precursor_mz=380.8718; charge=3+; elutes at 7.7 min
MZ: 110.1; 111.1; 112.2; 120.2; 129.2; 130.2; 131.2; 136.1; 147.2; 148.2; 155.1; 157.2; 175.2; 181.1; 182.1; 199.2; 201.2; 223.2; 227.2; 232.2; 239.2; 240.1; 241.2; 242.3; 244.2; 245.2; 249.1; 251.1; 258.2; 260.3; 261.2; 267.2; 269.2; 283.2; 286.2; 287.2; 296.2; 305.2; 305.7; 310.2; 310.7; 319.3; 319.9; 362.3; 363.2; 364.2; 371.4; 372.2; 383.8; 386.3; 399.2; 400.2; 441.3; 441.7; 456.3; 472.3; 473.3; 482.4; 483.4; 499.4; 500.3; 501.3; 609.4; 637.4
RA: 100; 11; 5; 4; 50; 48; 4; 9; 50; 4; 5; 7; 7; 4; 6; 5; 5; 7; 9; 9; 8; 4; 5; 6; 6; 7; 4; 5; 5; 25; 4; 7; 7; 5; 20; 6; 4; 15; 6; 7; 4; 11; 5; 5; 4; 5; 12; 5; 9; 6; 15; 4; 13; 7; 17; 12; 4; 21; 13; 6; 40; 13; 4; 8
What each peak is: 147.2 is y1 +K, 260.3 is y2 +I, 286.2 is b2 +RE, 399.2 is b3 +I, 500.3 is b4 +T, 637.4 is b5 +H, 319.3 is b5²⁺, 383.8 is b6²⁺ +E, 441.3 is b7²⁺ +D, 269.2 is b2-NH3, 482.4 is b4-H2O, 258.2 is a2, 371.4 is a3, 129.2 is a1 or y1-H2O, 110.1 is imm H, 400.2 is b3+i, 501.3 is b4+i
Top candidate: REITHEDIK - confident, 99%
Error: +0.1 ppm
Bond coverage: 7 of 8
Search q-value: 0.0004
From protein: Nucleoprotein TPR isoform X1 (LOC413792, A0A7M7MP33)
Protein positions: 18-26
Species: Apis mellifera
Order not fixed by the main ion series: R1-E2

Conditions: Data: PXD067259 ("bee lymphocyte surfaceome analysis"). The sample analysed here came from Apis mellifera. The sample: material: hemocytes; extract: cell-surface tryptic shaving peptides. Peptides were produced with trypsin as the protease. MS2 spectra: HCD, acquired on Orbitrap Exploris 240. Low-resolution MS/MS; allow 0.5 m/z on fragment masses.